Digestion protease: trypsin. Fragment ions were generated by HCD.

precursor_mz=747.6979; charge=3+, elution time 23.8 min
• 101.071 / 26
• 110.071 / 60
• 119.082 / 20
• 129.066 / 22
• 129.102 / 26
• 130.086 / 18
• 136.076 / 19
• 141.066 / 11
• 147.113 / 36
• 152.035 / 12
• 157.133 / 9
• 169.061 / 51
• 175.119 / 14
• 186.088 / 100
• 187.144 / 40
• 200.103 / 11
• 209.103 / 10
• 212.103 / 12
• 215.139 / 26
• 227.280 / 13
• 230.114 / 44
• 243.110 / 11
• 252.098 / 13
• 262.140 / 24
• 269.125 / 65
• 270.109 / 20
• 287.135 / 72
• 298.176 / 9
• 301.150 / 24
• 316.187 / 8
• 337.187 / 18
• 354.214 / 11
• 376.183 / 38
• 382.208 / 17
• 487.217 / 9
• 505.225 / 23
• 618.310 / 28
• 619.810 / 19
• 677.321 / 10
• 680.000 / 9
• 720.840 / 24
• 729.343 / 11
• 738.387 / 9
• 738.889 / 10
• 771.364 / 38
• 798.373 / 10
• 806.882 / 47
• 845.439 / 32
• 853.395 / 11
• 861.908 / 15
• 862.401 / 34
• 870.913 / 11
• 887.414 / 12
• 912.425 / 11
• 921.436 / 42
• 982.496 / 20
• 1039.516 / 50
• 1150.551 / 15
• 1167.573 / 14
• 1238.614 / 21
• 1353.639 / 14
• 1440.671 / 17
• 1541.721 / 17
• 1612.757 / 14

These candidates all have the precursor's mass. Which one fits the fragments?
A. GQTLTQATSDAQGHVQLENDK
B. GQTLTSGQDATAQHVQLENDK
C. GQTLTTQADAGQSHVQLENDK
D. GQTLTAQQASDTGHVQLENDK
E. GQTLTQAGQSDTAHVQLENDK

GQTLTQATSDAQGHVQLENDK, option A.

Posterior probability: 0.99
Marked peaks:
101.071  imm Q
110.071  imm H
129.102  y1-H2O
130.086  y1-NH3
147.113  y1
169.061  b2-NH3
186.088  b2
187.144  int. TL-CO
200.103  int. QA
212.103  int. QT-H2O
215.139  int. TL
230.114  int. QT
262.140  y2
269.125  b3-H2O
270.109  b3-NH3
287.135  b3
298.176  int. TLT-H2O
301.150  int. TQA
316.187  int. TLT
376.183  y3
382.208  b4-H2O
487.217  y4-H2O
505.225  y4
618.310  y5
619.810  y11^2+
677.321  y12^2+
720.840  y13^2+
729.343  y6-NH3
771.364  y14^2+
798.373  y15-NH3^2+
806.882  y15^2+
845.439  y7
861.908  y16-H2O^2+
862.401  y16-NH3^2+
870.913  y16^2+
912.425  y17-H2O^2+
921.436  y17^2+
982.496  y8
1039.516  y9
1150.551  y10-NH3
1167.573  y10
1238.614  y11
1353.639  y12
1440.671  y13
1541.721  y14
1612.757  y15